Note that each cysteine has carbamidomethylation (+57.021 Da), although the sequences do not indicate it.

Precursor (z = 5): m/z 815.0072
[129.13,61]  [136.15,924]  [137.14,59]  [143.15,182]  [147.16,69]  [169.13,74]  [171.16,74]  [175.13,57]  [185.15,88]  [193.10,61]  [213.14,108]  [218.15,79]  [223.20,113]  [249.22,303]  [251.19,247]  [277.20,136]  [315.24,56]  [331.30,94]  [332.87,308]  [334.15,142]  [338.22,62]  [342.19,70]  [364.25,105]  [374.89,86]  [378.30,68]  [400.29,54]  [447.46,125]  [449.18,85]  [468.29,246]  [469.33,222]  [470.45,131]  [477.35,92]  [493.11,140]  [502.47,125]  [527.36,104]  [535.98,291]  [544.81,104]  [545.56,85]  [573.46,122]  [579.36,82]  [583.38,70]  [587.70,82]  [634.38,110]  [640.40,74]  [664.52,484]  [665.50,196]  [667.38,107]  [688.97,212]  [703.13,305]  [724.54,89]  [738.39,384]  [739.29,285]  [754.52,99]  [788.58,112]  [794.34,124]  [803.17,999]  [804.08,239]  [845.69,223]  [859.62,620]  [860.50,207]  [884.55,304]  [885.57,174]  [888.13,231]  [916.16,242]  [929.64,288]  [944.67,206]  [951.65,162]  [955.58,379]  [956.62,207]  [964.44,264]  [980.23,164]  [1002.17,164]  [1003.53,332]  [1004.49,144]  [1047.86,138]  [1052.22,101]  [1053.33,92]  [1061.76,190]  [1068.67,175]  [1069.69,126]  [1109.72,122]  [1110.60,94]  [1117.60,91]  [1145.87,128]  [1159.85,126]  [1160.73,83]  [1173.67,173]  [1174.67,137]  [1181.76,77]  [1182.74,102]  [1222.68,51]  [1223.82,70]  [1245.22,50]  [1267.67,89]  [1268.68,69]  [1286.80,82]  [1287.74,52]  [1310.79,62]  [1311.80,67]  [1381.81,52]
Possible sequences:
1. YLLHM(ox)GQSGIGLPDESYFRDEQHAEILAGYPVHIAK (very high)
Chemical formula: C184H276N48O55S | Precursor error: -0.0 ppm | Intensity explained: 40% | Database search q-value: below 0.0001 | Taxon: Mycolicibacterium smegmatis | Observed mass: 4070.000 Da | Order not shown by the fragments: Y1-L2, L3-H4, M5-Q7, S8-G9, I10-G11, P13-E15, S16-H23, G29-Y30, P31-V32
Interpreted peaks:
ion	m/z
y(1)-H2O	129.13
immonium Y	136.15
y(1)	147.16
y(2)	218.15
a(2)	249.22
b(2)	277.20
y(3)	331.30
y(6)^2	332.87
y(4)	468.29
b(9)^2	502.47
b(4)	527.36
y(6)	664.52
y(6) M+1	665.50
b(7)	859.62
b(7) M+1	860.50
y(8)	884.55
y(8) M+1	885.57
y(9)	955.58
y(9) M+1	956.62
b(26)^3	1002.17
b(9)	1003.53
b(9) M+1	1004.49
y(10)	1068.67
y(10) M+1	1069.69
b(11)	1173.67
b(11) M+1	1174.67
y(11)	1181.76
y(21)^2	1222.68
b(12)	1286.80
b(12) M+1	1287.74
y(12)	1310.79
y(13)	1381.81

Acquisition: Organism: Mycolicibacterium smegmatis. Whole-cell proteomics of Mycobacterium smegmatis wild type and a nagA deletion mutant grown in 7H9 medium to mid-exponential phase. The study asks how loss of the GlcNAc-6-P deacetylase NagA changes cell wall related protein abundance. Sample conditions: material: whole cells; medium: Middlebrook 7H9; time: mid-exponential phase (OD600 0.8); genotype: wild type. Digested with trypsin. Measurements were performed with Orbitrap Fusion as the instrument. MS2 resolution: low (0.5 m/z tolerance).